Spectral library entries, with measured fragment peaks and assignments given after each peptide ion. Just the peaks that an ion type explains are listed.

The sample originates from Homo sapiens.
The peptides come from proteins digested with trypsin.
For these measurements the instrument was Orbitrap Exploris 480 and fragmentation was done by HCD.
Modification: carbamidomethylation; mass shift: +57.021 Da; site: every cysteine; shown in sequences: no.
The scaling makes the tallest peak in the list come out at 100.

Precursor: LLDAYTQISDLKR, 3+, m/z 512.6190
1123.612=9 y9
960.547=51 y8
859.501=33 y7
842.473=12 y7-NH3
731.441=47 y6
655.342=15 y11^2+
618.357=52 y5
600.348=8 y5-H2O
562.309=16 y9^2+
480.778=12 y8^2+
451.183=7 internal DAYT
416.299=13 y3
350.135=12 internal DAY
342.203=9 b3
300.157=7 internal LDA
265.118=8 internal YT
235.108=9 internal AY
230.114=10 internal TQ
229.118=10 internal LD
227.176=15 b2
207.113=8 internal AY-CO
201.124=11 internal IS
199.181=63 a2
175.119=29 y1
173.128=10 internal IS-CO
136.076=100 imm Y
Confidence: near certain, 99%